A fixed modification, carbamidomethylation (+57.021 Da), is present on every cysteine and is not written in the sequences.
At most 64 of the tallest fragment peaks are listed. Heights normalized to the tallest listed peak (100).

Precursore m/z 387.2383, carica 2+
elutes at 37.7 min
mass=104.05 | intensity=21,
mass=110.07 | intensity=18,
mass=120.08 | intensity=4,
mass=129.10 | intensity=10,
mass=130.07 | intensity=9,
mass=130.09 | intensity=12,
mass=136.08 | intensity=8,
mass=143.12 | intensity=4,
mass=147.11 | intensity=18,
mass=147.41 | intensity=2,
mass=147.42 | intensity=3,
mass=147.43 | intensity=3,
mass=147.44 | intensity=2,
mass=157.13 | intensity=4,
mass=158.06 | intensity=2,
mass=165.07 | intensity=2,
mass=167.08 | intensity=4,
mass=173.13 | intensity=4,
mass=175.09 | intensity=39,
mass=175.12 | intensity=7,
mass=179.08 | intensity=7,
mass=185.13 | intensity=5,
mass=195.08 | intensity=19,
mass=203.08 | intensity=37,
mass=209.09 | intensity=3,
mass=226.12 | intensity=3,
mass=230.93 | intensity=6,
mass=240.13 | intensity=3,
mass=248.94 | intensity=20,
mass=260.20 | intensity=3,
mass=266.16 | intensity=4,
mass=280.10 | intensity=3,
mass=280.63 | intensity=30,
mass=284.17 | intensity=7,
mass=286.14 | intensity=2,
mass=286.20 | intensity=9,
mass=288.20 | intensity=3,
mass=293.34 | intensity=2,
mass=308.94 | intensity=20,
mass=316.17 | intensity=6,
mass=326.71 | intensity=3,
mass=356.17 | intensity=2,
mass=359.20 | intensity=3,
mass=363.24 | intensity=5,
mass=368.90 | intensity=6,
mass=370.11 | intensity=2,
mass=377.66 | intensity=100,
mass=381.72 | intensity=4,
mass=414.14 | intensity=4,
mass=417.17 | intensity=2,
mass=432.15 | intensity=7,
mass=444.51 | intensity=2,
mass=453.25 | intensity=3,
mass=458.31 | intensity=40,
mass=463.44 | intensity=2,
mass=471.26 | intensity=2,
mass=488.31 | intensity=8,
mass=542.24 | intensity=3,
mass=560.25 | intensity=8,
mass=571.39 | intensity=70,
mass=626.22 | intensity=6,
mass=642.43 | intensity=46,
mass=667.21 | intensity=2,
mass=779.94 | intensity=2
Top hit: MALAVLR (confidence 90%)
Modified residues: none
Chemical formula: C34H64N10O8S
Theoretical neutral mass: 772.4629 Da
Precursor mass error: -1.1 ppm
Matched intensity: 40%
Order taken from the database: A4-V5
Fragment ions:
imm(M) 104.05
a(2) 175.09
y(1) 175.12
b(2) 203.08
y(5)(2+) 286.20
y(2) 288.20
b(3) 316.17
y(4) 458.31
y(5) 571.39
y(6) 642.43

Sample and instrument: Experimental condition: run type: standard. Fragmentation | HCD. Sample: chemically synthesised peptides.